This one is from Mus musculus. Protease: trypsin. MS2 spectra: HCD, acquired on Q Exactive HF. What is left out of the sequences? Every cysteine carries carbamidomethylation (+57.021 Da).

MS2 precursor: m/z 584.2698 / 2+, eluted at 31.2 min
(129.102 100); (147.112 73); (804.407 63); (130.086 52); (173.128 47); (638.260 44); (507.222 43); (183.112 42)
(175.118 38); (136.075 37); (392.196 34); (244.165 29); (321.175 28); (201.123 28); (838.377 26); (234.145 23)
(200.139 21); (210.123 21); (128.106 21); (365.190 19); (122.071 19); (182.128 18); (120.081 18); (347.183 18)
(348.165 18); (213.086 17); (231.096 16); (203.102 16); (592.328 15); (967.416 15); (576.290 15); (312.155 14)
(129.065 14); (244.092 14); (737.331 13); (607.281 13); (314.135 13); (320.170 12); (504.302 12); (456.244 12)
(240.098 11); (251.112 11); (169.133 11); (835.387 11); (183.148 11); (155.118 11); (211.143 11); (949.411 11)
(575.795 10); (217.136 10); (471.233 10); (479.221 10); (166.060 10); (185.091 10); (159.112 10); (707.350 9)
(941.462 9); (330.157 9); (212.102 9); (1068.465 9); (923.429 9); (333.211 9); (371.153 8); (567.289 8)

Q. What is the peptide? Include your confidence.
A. VTETVMN[Deamidated]GGMK
Posterior probability: 99%

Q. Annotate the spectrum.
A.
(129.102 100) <y1-H2O+>; (147.112 73) <y1+>; (804.407 63) <unknown>; (130.086 52) <y1-NH3+>; (173.128 47) <a2+>; (638.260 44) <y6+>; (507.222 43) <y5+>; (183.112 42) <b2-H2O+>
(175.118 38) <unknown>; (136.075 37) <unknown>; (392.196 34) <y4+>; (244.165 29) <unknown>; (321.175 28) <unknown>; (201.123 28) <b2+>; (838.377 26) <y8+>; (234.145 23) <unknown>
(200.139 21) <unknown>; (210.123 21) <unknown>; (128.106 21) <unknown>; (365.190 19) <unknown>; (122.071 19) <unknown>; (182.128 18) <unknown>; (120.081 18) <unknown>; (347.183 18) <unknown>
(348.165 18) <unknown>; (213.086 17) <unknown>; (231.096 16) <unknown>; (203.102 16) <unknown>; (592.328 15) <unknown>; (967.416 15) <y9+>; (576.290 15) <unknown>; (312.155 14) <b3-H2O+>
(129.065 14) <unknown>; (244.092 14) <unknown>; (737.331 13) <y7+>; (607.281 13) <unknown>; (314.135 13) <unknown>; (320.170 12) <unknown>; (504.302 12) <unknown>; (456.244 12) <unknown>
(240.098 11) <unknown>; (251.112 11) <unknown>; (169.133 11) <unknown>; (835.387 11) <unknown>; (183.148 11) <unknown>; (155.118 11) <unknown>; (211.143 11) <unknown>; (949.411 11) <y9-H2O+>
(575.795 10) <unknown>; (217.136 10) <unknown>; (471.233 10) <unknown>; (479.221 10) <unknown>; (166.060 10) <unknown>; (185.091 10) <unknown>; (159.112 10) <unknown>; (707.350 9) <unknown>
(941.462 9) <unknown>; (330.157 9) <unknown>; (212.102 9) <unknown>; (1068.465 9) <y10+>; (923.429 9) <unknown>; (333.211 9) <unknown>; (371.153 8) <unknown>; (567.289 8) <unknown>

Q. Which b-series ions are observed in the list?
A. b2.

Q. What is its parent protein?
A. Serine/threonine-protein phosphatase 6 regulatory subunit 3 (Ppp6r3, Q922D4), residues 760 to 770.